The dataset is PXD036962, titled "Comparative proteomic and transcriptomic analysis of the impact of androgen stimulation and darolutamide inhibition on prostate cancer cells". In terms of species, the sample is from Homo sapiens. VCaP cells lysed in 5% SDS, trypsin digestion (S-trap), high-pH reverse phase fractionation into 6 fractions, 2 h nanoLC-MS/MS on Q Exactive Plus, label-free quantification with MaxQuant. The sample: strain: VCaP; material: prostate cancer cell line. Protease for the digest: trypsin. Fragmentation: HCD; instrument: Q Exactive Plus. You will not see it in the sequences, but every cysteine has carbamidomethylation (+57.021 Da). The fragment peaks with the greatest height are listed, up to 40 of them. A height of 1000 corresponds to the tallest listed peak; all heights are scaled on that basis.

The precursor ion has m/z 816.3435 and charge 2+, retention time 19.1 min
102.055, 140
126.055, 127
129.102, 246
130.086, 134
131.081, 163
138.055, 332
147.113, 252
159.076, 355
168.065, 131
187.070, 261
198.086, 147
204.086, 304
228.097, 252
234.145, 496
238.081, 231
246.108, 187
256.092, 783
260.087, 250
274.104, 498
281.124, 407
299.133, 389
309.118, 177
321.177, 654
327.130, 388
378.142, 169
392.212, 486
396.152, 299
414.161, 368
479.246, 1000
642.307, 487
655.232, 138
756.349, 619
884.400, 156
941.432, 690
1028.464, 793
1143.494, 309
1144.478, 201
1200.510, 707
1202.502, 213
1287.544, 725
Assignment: EGSASGDSGQNYSASSK
Reliability: 0.99
Elemental formula: C63H98N20O31
Bonds covered: 14 of 16
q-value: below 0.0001
Protein match: Intraflagellar transport protein 88 homolog (IFT88, Q13099)
Organism: Homo sapiens
Precursor neutral mass: 1630.672 Da
Ions assigned: 479.246 y5, 1028.464 y10, 256.092 b3-H2O, 1287.544 y13, 1200.510 y12, 941.432 y9, 321.177 y3, 756.349 y7, 274.104 b3, 234.145 y2, 642.307 y6, 392.212 y4, 327.130 b4-H2O, 414.161 b5-H2O, 159.076 a2, 1143.494 y11, 187.070 b2, 147.113 y1, 260.087 int SGD, 129.102 y1-H2O, 246.108 a3, 102.055 a1, 130.086 y1-NH3